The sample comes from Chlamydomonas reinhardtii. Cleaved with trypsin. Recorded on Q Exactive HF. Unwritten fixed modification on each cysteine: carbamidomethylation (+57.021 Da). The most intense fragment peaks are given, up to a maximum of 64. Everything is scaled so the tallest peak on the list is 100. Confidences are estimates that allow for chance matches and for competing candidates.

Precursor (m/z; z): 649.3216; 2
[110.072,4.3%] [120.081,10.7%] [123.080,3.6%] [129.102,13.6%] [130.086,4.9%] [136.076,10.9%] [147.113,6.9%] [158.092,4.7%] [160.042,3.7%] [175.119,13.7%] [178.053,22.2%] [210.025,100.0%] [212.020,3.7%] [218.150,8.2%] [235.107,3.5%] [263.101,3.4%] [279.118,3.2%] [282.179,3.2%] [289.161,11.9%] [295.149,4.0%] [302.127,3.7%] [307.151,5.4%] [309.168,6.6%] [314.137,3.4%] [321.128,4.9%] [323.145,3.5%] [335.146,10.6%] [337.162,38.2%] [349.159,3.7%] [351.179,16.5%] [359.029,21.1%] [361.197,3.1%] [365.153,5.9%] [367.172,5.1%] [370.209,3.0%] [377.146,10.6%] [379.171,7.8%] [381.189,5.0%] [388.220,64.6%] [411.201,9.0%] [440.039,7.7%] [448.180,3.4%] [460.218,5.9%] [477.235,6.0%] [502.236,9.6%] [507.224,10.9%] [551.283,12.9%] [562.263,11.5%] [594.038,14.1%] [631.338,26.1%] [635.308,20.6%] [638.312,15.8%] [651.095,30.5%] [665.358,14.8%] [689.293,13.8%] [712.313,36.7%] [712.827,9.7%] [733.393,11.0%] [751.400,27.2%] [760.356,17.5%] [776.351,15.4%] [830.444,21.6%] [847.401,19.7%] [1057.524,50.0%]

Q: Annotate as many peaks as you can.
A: 120.081 -> imm. F, 129.102 -> y1-H2O, 130.086 -> y1-NH3, 136.076 -> imm. Y, 147.113 -> y1, 235.107 -> a2, 263.101 -> b2, 370.209 -> y4-H2O, 377.146 -> b3, 388.220 -> y4, 448.180 -> b4, 551.283 -> y5, 638.312 -> y6, 733.393 -> y7-H2O, 751.400 -> y7

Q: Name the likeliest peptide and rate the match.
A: FDNAVLSYPGSK - very strong

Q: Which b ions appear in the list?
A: b2, b3 and b4.

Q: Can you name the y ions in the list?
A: y1, y4, y5, y6 and y7.

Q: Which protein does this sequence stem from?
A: Putative ABC transporter (CrMRP2, Q50JT7), residues 422 to 433.

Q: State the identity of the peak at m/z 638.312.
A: The signal at m/z 638.312 corresponds to y6, namely the last 6 residues (SYPGSK), charge 1+.